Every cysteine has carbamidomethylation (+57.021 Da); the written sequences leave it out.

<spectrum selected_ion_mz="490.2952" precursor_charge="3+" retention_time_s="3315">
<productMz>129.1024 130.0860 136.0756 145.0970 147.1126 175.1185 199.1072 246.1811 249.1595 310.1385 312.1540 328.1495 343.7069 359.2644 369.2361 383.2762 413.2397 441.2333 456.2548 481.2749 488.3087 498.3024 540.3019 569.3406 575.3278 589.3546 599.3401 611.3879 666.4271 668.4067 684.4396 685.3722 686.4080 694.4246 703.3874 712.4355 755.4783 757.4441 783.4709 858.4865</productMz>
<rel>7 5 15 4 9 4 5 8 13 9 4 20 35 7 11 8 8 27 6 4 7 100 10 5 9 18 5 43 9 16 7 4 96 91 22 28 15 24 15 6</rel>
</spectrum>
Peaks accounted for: 147.1126 -> y1 +K, 246.1811 -> y2 +V, 359.2644 -> y3 +I, 488.3087 -> y4 +E, 589.3546 -> y5 +T, 686.4080 -> y6 +P, 343.7069 -> y6++, 757.4441 -> y7 +A, 858.4865 -> y8 +T, 383.2762 -> b3 +RLI, 498.3024 -> b4 +D, 611.3879 -> b5 +L, 712.4355 -> b6 +T, 783.4709 -> b7 +A, 129.1024 -> y1-H2O, 130.0860 -> y1-NH3, 481.2749 -> b4-NH3, 694.4246 -> b6-H2O, 684.4396 -> a6, 755.4783 -> a7, 199.1072 -> internal-PT, 310.1385 -> internal-PTE-H2O, 328.1495 -> internal-PTE, 441.2333 -> internal-PTEI, 540.3019 -> internal-PTEIV
Matches:
  RLIDLTAPTEIVK, 99%
Modified residues: none | Chemical formula: C66H117N17O20 | Monoisotopic mass: 1467.8661 Da | Precursor mass error: -1.6 ppm | Intensity explained: 82% | Backbone bonds with an ion: 10 of 12 | Protein match: Small ribosomal subunit protein uS10 domain-containing protein (SMACR_05897, A0A8S8ZYX1) | Location: 189-201

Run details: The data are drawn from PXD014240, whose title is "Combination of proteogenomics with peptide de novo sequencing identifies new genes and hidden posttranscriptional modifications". The sample was taken from Sordaria macrospora. Recorded for this sample: strain: R19027 (wild type); genotype: wild type; genome: PRJNA391581; material: mycelium; time: 7 days; medium: BMM liquid medium; method: trypsin digestion, pH 8. Proteolytic enzyme: trypsin.